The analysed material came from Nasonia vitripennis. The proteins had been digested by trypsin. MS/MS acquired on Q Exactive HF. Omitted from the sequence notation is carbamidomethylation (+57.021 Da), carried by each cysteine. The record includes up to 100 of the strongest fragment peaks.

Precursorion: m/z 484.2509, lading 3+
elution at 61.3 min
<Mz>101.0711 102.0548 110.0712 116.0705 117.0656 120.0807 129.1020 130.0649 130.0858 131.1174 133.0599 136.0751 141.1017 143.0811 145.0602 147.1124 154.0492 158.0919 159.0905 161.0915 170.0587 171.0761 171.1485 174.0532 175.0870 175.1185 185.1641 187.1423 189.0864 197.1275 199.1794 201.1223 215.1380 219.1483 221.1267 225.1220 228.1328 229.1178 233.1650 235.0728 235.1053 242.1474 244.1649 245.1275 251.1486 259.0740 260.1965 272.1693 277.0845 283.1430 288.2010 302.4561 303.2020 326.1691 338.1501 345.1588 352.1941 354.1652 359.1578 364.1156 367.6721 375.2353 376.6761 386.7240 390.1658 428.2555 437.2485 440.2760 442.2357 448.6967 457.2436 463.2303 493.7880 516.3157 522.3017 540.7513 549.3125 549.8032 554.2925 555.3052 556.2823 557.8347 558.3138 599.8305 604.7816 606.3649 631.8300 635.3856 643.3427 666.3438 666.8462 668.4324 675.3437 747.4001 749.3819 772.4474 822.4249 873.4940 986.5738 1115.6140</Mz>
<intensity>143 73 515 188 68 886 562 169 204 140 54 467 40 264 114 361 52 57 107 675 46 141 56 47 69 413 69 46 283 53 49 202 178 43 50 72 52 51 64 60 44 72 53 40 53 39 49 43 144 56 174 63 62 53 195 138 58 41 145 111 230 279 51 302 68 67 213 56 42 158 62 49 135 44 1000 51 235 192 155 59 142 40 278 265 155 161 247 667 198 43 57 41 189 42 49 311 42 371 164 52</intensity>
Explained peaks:
522.3017  y4
120.0807  imm. F
161.0915  a2
635.3856  y5
110.0712  imm. H
175.1185  y1
873.4940  y7
772.4474  y6
386.7240  y6++
189.0864  b2
375.2353  y3
558.3138  y9++
599.8305  y10-CH4SO++
631.8300  y10++
549.3125  y9-H2O++
437.2485  y7++
201.1223  internal SL
643.3427  y11-CH4SO++
549.8032  y9-NH3++
675.3437  y11++
215.1380  internal LT
288.2010  y2
986.5738  y8
277.0845  internal M[+15.9949]E
171.0761  b2-H2O
493.7880  y8++
364.1156  internal SM[+15.9949]E
102.0548  imm. E
390.1658  internal M[+15.9949]EL
235.0728  internal SM[+15.9949]
352.1941  internal LTH
666.8462  y11-H2O++ iso1
158.0919  y1-NH3
197.1275  internal LT-H2O
251.1486  internal HI
1115.6140  y9
187.1423  internal LT-CO
235.1053  internal FS
666.3438  y11-H2O++
259.0740  internal M[+15.9949]E-H2O
Candidates, best first:
1. TSM[+15.9949]ELTHIFSLR	high, 99%
Modifications: oxidation on M3
Chemical formula: C63H103N17O20S
Monoisotopic mass: 1449.7286 Da
Precursor mass error: +1.6 ppm
Explained intensity: 60%
Protein match: Mitochondrial import receptor subunit TOM70 (100121167, A0A7M7G5D9)
Residues the ladder does not order: none